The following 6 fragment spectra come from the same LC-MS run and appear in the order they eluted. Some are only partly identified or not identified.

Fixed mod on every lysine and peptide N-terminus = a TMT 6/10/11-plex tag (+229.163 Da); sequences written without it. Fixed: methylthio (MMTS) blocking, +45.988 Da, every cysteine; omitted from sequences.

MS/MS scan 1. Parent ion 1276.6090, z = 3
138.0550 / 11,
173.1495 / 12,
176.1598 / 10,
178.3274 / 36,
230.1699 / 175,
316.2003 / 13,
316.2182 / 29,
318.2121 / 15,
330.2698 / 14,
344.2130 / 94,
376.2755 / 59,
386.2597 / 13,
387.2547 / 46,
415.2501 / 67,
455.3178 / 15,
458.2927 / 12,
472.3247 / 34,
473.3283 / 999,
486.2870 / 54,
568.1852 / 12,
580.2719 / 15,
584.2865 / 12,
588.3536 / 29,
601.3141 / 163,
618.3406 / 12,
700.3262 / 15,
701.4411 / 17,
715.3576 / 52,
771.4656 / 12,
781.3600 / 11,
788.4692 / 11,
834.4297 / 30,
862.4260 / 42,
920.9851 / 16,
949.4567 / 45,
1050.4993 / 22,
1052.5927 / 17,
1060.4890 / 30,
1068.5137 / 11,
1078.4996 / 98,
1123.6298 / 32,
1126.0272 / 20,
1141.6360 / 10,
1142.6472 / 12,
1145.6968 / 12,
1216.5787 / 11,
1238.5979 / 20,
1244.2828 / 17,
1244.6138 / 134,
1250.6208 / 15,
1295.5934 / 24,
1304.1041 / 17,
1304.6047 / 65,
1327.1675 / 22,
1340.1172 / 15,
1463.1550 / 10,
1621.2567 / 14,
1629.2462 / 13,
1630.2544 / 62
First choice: NAADNFSEPS(+79.97)ESSGAITARDEIDAPNASLDPK
P(correct): 0.25
Alternative assignments: NAADNFSEPSES(+79.97)SGAITARDEIDAPNASLDPK [0.20]; NAADNFSEPSESS(+79.97)GAITARDEIDAPNASLDPK [0.20]; NAADNFSEPSESSGAIT(+79.97)ARDEIDAPNASLDPK [0.10]
The fragments leave the site open.
Annotation, assuming the first:
138.0550 / 11 unknown,
173.1495 / 12 unknown,
176.1598 / 10 unknown,
178.3274 / 36 unknown,
230.1699 / 175 intact tag,
316.2003 / 13 unknown,
316.2182 / 29 a1,
318.2121 / 15 unknown,
330.2698 / 14 unknown,
344.2130 / 94 b1,
376.2755 / 59 y1,
386.2597 / 13 unknown,
387.2547 / 46 a2,
415.2501 / 67 b2,
455.3178 / 15 y2-H2O,
458.2927 / 12 a3,
472.3247 / 34 unknown,
473.3283 / 999 y2,
486.2870 / 54 b3,
568.1852 / 12 unknown,
580.2719 / 15 unknown,
584.2865 / 12 b4-NH3,
588.3536 / 29 y3,
601.3141 / 163 b4,
618.3406 / 12 unknown,
700.3262 / 15 unknown,
701.4411 / 17 y4,
715.3576 / 52 b5,
771.4656 / 12 unknown,
781.3600 / 11 unknown,
788.4692 / 11 y5,
834.4297 / 30 a6,
862.4260 / 42 b6,
920.9851 / 16 y15^2+,
949.4567 / 45 b7,
1050.4993 / 22 a8,
1052.5927 / 17 y8-H2O,
1060.4890 / 30 b8-H2O,
1068.5137 / 11 unknown,
1078.4996 / 98 b8,
1123.6298 / 32 y9-H2O,
1126.0272 / 20 unknown,
1141.6360 / 10 y9,
1142.6472 / 12 y9 isotope,
1145.6968 / 12 unknown,
1216.5787 / 11 unknown,
1238.5979 / 20 unknown,
1244.2828 / 17 unknown,
1244.6138 / 134 unknown,
1250.6208 / 15 unknown,
1295.5934 / 24 unknown,
1304.1041 / 17 unknown,
1304.6047 / 65 unknown,
1327.1675 / 22 unknown,
1340.1172 / 15 unknown,
1463.1550 / 10 unknown,
1621.2567 / 14 unknown,
1629.2462 / 13 b30-H3PO4^2+,
1630.2544 / 62 unknown

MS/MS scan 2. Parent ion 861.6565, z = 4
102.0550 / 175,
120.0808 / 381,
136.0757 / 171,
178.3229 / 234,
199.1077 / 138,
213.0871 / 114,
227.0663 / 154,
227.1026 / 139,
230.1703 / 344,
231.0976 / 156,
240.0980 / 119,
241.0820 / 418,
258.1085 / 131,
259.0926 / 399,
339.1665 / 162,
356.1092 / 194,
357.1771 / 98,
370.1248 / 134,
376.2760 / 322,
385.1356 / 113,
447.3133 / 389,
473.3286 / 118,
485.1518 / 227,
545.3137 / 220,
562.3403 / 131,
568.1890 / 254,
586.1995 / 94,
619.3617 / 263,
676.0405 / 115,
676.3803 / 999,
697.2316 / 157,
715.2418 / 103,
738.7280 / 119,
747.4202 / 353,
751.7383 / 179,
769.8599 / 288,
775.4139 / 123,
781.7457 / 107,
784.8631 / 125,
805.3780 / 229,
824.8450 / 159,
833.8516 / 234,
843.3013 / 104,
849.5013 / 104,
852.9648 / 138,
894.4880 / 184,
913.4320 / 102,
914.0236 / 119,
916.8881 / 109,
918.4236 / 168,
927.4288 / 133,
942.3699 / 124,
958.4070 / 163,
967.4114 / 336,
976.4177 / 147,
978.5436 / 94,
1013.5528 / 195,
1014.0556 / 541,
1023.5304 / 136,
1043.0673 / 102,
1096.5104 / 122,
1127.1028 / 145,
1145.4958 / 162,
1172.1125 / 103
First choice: S(+79.97)NSFSDEREFSAPSTPTGTLEFAGGDAK
P(correct): 0.40
Alternative assignments: SNS(+79.97)FSDEREFSAPSTPTGTLEFAGGDAK [0.25]; SNSFS(+79.97)DEREFSAPSTPTGTLEFAGGDAK [0.20]
The fragments leave the site open.
Annotation, assuming the first:
102.0550 / 175 imm. E,
120.0808 / 381 imm. F,
136.0757 / 171 unknown,
178.3229 / 234 unknown,
199.1077 / 138 unknown,
213.0871 / 114 unknown,
227.0663 / 154 unknown,
227.1026 / 139 unknown,
230.1703 / 344 intact tag,
231.0976 / 156 unknown,
240.0980 / 119 unknown,
241.0820 / 418 unknown,
258.1085 / 131 unknown,
259.0926 / 399 unknown,
339.1665 / 162 unknown,
356.1092 / 194 unknown,
357.1771 / 98 internal-APST,
370.1248 / 134 unknown,
376.2760 / 322 y1,
385.1356 / 113 unknown,
447.3133 / 389 y2,
473.3286 / 118 unknown,
485.1518 / 227 unknown,
545.3137 / 220 y3-NH3,
562.3403 / 131 y3,
568.1890 / 254 unknown,
586.1995 / 94 unknown,
619.3617 / 263 y4,
676.0405 / 115 unknown,
676.3803 / 999 y5,
697.2316 / 157 unknown,
715.2418 / 103 unknown,
738.7280 / 119 unknown,
747.4202 / 353 y6,
751.7383 / 179 unknown,
769.8599 / 288 unknown,
775.4139 / 123 unknown,
781.7457 / 107 unknown,
784.8631 / 125 b12-H3PO4^2+,
805.3780 / 229 unknown,
824.8450 / 159 b12-H2O^2+,
833.8516 / 234 b12^2+,
843.3013 / 104 unknown,
849.5013 / 104 unknown,
852.9648 / 138 unknown,
894.4880 / 184 y7,
913.4320 / 102 unknown,
914.0236 / 119 unknown,
916.8881 / 109 b14-H2O^2+,
918.4236 / 168 unknown,
927.4288 / 133 b15-H3PO4^2+,
942.3699 / 124 unknown,
958.4070 / 163 unknown,
967.4114 / 336 b15-H2O^2+,
976.4177 / 147 b15^2+,
978.5436 / 94 unknown,
1013.5528 / 195 unknown,
1014.0556 / 541 unknown,
1023.5304 / 136 y8,
1043.0673 / 102 unknown,
1096.5104 / 122 unknown,
1127.1028 / 145 unknown,
1145.4958 / 162 b19-H2O^2+,
1172.1125 / 103 unknown

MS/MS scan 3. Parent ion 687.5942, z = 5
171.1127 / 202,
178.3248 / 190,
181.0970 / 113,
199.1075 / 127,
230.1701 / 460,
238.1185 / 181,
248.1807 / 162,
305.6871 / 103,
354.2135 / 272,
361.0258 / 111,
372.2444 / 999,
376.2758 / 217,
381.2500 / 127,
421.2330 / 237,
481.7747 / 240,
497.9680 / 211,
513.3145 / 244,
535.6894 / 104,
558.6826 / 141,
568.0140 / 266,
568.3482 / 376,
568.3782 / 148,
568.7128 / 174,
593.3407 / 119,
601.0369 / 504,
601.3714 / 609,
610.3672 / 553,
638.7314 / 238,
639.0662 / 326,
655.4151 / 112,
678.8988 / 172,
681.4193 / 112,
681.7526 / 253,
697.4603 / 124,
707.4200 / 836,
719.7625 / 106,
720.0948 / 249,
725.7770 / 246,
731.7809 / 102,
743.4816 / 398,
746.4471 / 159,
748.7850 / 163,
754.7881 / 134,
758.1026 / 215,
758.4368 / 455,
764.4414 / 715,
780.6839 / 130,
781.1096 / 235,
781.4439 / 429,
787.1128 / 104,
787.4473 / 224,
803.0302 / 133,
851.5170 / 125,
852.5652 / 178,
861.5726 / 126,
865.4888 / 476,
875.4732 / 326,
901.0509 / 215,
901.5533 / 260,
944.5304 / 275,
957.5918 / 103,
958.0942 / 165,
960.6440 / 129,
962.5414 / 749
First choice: SKS(+79.97)PPKVPIVIQDDSLPTGPPPQIR
P(correct): 0.85
Alternative assignments: S(+79.97)KSPPKVPIVIQDDSLPTGPPPQIR [0.15]
The fragments leave the site open.
Formula: C144[13C]12H261N35[15N]3O45P
Monoisotopic mass: 3432.9354 Da
Annotation, assuming the first:
171.1127 / 202 internal-PT-CO,
178.3248 / 190 unknown,
181.0970 / 113 internal-PT-H2O,
199.1075 / 127 internal-PT,
230.1701 / 460 intact tag,
238.1185 / 181 unknown,
248.1807 / 162 unknown,
305.6871 / 103 y5^2+,
354.2135 / 272 y6^2+,
361.0258 / 111 unknown,
372.2444 / 999 b3-H3PO4^2+,
376.2758 / 217 unknown,
381.2500 / 127 unknown,
421.2330 / 237 b3^2+,
481.7747 / 240 y9^2+,
497.9680 / 211 b7^3+,
513.3145 / 244 y4,
535.6894 / 104 unknown,
558.6826 / 141 unknown,
568.0140 / 266 b9^3+,
568.3482 / 376 b9^3+ isotope,
568.3782 / 148 unknown,
568.7128 / 174 unknown,
593.3407 / 119 y5-NH3,
601.0369 / 504 b10^3+,
601.3714 / 609 b10^3+ isotope,
610.3672 / 553 y5,
638.7314 / 238 b11^3+,
639.0662 / 326 b11^3+ isotope,
655.4151 / 112 unknown,
678.8988 / 172 unknown,
681.4193 / 112 b12^3+,
681.7526 / 253 b12^3+ isotope,
697.4603 / 124 b7-H3PO4^2+,
707.4200 / 836 y6,
719.7625 / 106 b13^3+,
720.0948 / 249 b13^3+ isotope,
725.7770 / 246 unknown,
731.7809 / 102 unknown,
743.4816 / 398 b3-H3PO4,
746.4471 / 159 b7^2+,
748.7850 / 163 unknown,
754.7881 / 134 unknown,
758.1026 / 215 b14^3+,
758.4368 / 455 b14^3+ isotope,
764.4414 / 715 y7,
780.6839 / 130 unknown,
781.1096 / 235 unknown,
781.4439 / 429 unknown,
787.1128 / 104 b15^3+,
787.4473 / 224 b15^3+ isotope,
803.0302 / 133 unknown,
851.5170 / 125 b9^2+,
852.5652 / 178 unknown,
861.5726 / 126 internal-PPKVPI,
865.4888 / 476 y8,
875.4732 / 326 unknown,
901.0509 / 215 b10^2+,
901.5533 / 260 b10^2+ isotope,
944.5304 / 275 y9-H2O,
957.5918 / 103 b11^2+,
958.0942 / 165 b11^2+ isotope,
960.6440 / 129 unknown,
962.5414 / 749 y9

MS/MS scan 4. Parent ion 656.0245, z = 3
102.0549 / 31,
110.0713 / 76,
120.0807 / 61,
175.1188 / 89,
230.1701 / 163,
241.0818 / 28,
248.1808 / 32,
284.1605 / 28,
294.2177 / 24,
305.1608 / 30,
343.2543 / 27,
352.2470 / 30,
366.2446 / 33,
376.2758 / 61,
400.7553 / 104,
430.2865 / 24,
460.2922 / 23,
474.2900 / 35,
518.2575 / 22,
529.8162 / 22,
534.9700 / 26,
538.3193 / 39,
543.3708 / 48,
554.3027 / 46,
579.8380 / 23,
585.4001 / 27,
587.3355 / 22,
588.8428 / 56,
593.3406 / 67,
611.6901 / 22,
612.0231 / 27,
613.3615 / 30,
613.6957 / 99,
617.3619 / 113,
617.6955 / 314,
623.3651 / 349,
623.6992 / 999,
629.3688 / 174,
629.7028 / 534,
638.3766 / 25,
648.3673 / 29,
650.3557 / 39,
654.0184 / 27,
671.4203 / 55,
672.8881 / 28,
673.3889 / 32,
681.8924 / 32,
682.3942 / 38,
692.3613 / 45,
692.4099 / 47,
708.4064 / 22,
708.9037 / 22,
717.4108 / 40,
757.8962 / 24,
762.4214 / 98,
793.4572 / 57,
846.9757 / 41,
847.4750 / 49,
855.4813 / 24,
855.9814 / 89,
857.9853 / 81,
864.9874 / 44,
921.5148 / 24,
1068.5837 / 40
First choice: KGSS(+79.97)FQTVSALFR
P(correct): 0.90
Alternative assignments: KGS(+79.97)SFQTVSALFR [0.05]
The fragments leave the site open.
Formula: C80[13C]8H143N20[15N]2O26P
Monoisotopic mass: 1965.0491 Da
Annotation, assuming the first:
102.0549 / 31 unknown,
110.0713 / 76 unknown,
120.0807 / 61 imm. F,
175.1188 / 89 y1,
230.1701 / 163 intact tag,
241.0818 / 28 unknown,
248.1808 / 32 unknown,
284.1605 / 28 unknown,
294.2177 / 24 b1^2+,
305.1608 / 30 y2-NH3,
343.2543 / 27 unknown,
352.2470 / 30 unknown,
366.2446 / 33 b3^2+,
376.2758 / 61 unknown,
400.7553 / 104 b4-H3PO4^2+,
430.2865 / 24 unknown,
460.2922 / 23 unknown,
474.2900 / 35 b5-H3PO4^2+,
518.2575 / 22 unknown,
529.8162 / 22 unknown,
534.9700 / 26 unknown,
538.3193 / 39 b6-H3PO4^2+,
543.3708 / 48 unknown,
554.3027 / 46 unknown,
579.8380 / 23 unknown,
585.4001 / 27 unknown,
587.3355 / 22 unknown,
588.8428 / 56 b7-H3PO4^2+,
593.3406 / 67 y5,
611.6901 / 22 unknown,
612.0231 / 27 unknown,
613.3615 / 30 unknown,
613.6957 / 99 unknown,
617.3619 / 113 unknown,
617.6955 / 314 unknown,
623.3651 / 349 prec-H3PO4^3+,
623.6992 / 999 unknown,
629.3688 / 174 unknown,
629.7028 / 534 unknown,
638.3766 / 25 b8-H3PO4^2+,
648.3673 / 29 unknown,
650.3557 / 39 unknown,
654.0184 / 27 unknown,
671.4203 / 55 unknown,
672.8881 / 28 unknown,
673.3889 / 32 unknown,
681.8924 / 32 b9-H3PO4^2+,
682.3942 / 38 b9-H3PO4^2+ isotope,
692.3613 / 45 unknown,
692.4099 / 47 y6,
708.4064 / 22 unknown,
708.9037 / 22 unknown,
717.4108 / 40 b10-H3PO4^2+,
757.8962 / 24 unknown,
762.4214 / 98 unknown,
793.4572 / 57 y7,
846.9757 / 41 unknown,
847.4750 / 49 unknown,
855.4813 / 24 unknown,
855.9814 / 89 unknown,
857.9853 / 81 unknown,
864.9874 / 44 unknown,
921.5148 / 24 y8,
1068.5837 / 40 y9

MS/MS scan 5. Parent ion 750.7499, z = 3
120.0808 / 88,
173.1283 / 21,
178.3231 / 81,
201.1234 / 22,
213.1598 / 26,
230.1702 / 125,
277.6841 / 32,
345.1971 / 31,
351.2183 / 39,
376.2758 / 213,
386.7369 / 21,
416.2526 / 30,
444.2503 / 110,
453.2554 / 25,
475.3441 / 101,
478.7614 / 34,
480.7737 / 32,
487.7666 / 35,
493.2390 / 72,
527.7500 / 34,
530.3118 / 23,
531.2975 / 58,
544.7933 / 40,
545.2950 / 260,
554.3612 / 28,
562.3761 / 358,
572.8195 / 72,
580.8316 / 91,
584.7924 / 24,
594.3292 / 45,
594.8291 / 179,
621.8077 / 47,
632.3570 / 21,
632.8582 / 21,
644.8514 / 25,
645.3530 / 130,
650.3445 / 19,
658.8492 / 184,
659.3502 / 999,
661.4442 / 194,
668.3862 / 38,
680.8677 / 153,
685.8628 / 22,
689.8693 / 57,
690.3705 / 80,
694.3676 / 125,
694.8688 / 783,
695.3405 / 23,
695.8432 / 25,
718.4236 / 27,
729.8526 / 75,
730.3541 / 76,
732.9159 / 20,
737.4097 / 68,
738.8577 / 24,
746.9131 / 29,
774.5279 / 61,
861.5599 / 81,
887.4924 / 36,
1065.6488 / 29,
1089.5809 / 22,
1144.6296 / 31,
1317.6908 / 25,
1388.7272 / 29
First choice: RVS(+79.97)FADSLGFSLVSVK
P(correct): 0.99
Formula: C94[13C]8H167N22[15N]2O30P
Monoisotopic mass: 2249.2227 Da
Annotation:
120.0808 / 88 imm. F,
173.1283 / 21 unknown,
178.3231 / 81 unknown,
201.1234 / 22 unknown,
213.1598 / 26 unknown,
230.1702 / 125 intact tag,
277.6841 / 32 b3-H3PO4^2+,
345.1971 / 31 unknown,
351.2183 / 39 b4-H3PO4^2+,
376.2758 / 213 y1,
386.7369 / 21 b5-H3PO4^2+,
416.2526 / 30 unknown,
444.2503 / 110 b6-H3PO4^2+,
453.2554 / 25 unknown,
475.3441 / 101 y2,
478.7614 / 34 unknown,
480.7737 / 32 unknown,
487.7666 / 35 b7-H3PO4^2+,
493.2390 / 72 b6^2+,
527.7500 / 34 b7-H2O^2+,
530.3118 / 23 unknown,
531.2975 / 58 unknown,
544.7933 / 40 unknown,
545.2950 / 260 unknown,
554.3612 / 28 b3-H3PO4,
562.3761 / 358 y3,
572.8195 / 72 b9-H3PO4^2+,
580.8316 / 91 unknown,
584.7924 / 24 unknown,
594.3292 / 45 unknown,
594.8291 / 179 unknown,
621.8077 / 47 b9^2+,
632.3570 / 21 unknown,
632.8582 / 21 unknown,
644.8514 / 25 unknown,
645.3530 / 130 unknown,
650.3445 / 19 unknown,
658.8492 / 184 unknown,
659.3502 / 999 unknown,
661.4442 / 194 y4,
668.3862 / 38 unknown,
680.8677 / 153 unknown,
685.8628 / 22 unknown,
689.8693 / 57 b11-H3PO4^2+,
690.3705 / 80 b11-H3PO4^2+ isotope,
694.3676 / 125 unknown,
694.8688 / 783 unknown,
695.3405 / 23 b10^2+,
695.8432 / 25 b10^2+ isotope,
718.4236 / 27 unknown,
729.8526 / 75 b11-H2O^2+,
730.3541 / 76 b11-H2O^2+ isotope,
732.9159 / 20 unknown,
737.4097 / 68 unknown,
738.8577 / 24 b11^2+,
746.9131 / 29 unknown,
774.5279 / 61 y5,
861.5599 / 81 y6,
887.4924 / 36 b6-H3PO4,
1065.6488 / 29 y8,
1089.5809 / 22 unknown,
1144.6296 / 31 b9-H3PO4,
1317.6908 / 25 unknown,
1388.7272 / 29 unknown

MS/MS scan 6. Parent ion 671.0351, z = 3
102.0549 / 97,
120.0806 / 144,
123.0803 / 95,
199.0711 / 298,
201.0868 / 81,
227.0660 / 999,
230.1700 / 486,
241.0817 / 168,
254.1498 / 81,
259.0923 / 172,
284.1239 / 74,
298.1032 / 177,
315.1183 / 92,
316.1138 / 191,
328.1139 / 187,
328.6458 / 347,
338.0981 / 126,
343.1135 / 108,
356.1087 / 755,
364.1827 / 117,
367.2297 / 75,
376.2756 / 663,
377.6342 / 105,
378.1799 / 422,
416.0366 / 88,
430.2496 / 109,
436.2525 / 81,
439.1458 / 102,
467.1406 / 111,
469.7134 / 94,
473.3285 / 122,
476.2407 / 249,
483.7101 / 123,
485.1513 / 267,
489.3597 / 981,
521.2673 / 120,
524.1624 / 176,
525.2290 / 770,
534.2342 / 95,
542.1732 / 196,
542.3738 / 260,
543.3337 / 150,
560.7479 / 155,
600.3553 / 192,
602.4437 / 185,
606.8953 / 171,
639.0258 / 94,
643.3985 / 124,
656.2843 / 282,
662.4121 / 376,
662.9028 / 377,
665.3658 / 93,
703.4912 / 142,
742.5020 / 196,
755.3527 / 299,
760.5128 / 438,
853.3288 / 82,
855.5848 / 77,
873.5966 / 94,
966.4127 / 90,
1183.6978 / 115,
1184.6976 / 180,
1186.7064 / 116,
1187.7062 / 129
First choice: HGCT(+79.97)VLTALGTILK
P(correct): 0.99
Formula: C80[13C]8H154N19[15N]2O25PS2
Monoisotopic mass: 2010.0813 Da
Annotation:
102.0549 / 97 unknown,
120.0806 / 144 unknown,
123.0803 / 95 unknown,
199.0711 / 298 unknown,
201.0868 / 81 unknown,
227.0660 / 999 unknown,
230.1700 / 486 intact tag,
241.0817 / 168 unknown,
254.1498 / 81 unknown,
259.0923 / 172 unknown,
284.1239 / 74 unknown,
298.1032 / 177 unknown,
315.1183 / 92 unknown,
316.1138 / 191 unknown,
328.1139 / 187 unknown,
328.6458 / 347 b4-H3PO4^2+,
338.0981 / 126 unknown,
343.1135 / 108 unknown,
356.1087 / 755 unknown,
364.1827 / 117 unknown,
367.2297 / 75 b1,
376.2756 / 663 y1,
377.6342 / 105 b4^2+,
378.1799 / 422 b5-H3PO4^2+,
416.0366 / 88 unknown,
430.2496 / 109 unknown,
436.2525 / 81 unknown,
439.1458 / 102 unknown,
467.1406 / 111 unknown,
469.7134 / 94 unknown,
473.3285 / 122 unknown,
476.2407 / 249 unknown,
483.7101 / 123 b6^2+,
485.1513 / 267 unknown,
489.3597 / 981 y2,
521.2673 / 120 unknown,
524.1624 / 176 unknown,
525.2290 / 770 b7-H2O^2+,
534.2342 / 95 b7^2+,
542.1732 / 196 unknown,
542.3738 / 260 unknown,
543.3337 / 150 unknown,
560.7479 / 155 b8-H2O^2+,
600.3553 / 192 unknown,
602.4437 / 185 y3,
606.8953 / 171 unknown,
639.0258 / 94 unknown,
643.3985 / 124 unknown,
656.2843 / 282 b4-H3PO4,
662.4121 / 376 unknown,
662.9028 / 377 unknown,
665.3658 / 93 unknown,
703.4912 / 142 y4,
742.5020 / 196 y5-H2O,
755.3527 / 299 b5-H3PO4,
760.5128 / 438 y5,
853.3288 / 82 b5,
855.5848 / 77 y6-H2O,
873.5966 / 94 y6,
966.4127 / 90 b6,
1183.6978 / 115 unknown,
1184.6976 / 180 unknown,
1186.7064 / 116 unknown,
1187.7062 / 129 unknown

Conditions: This one is from Mus musculus. Tissue proteins extracted, trypsin digested, TMT 10-plex labeled and pooled; acetyl-lysine immunoaffinity enrichment, then TiO2 phosphopeptide enrichment of flow-through; 2D nanoLC-MS/MS on Dionex UltiMate 3000 with Orbitrap Fusion Lumos, MS2 quantification. Conditions of this sample: strain: C57BL/6J; material: quadriceps muscle; extract: TiO2 phosphopeptide enrichment (acetyl-lysine flow-through); sex: male; mixed groups: young, aged, aged + Corylin, pooled reference. Proteolysis was carried out with trypsin. The instrument in this experiment was Orbitrap Fusion Lumos.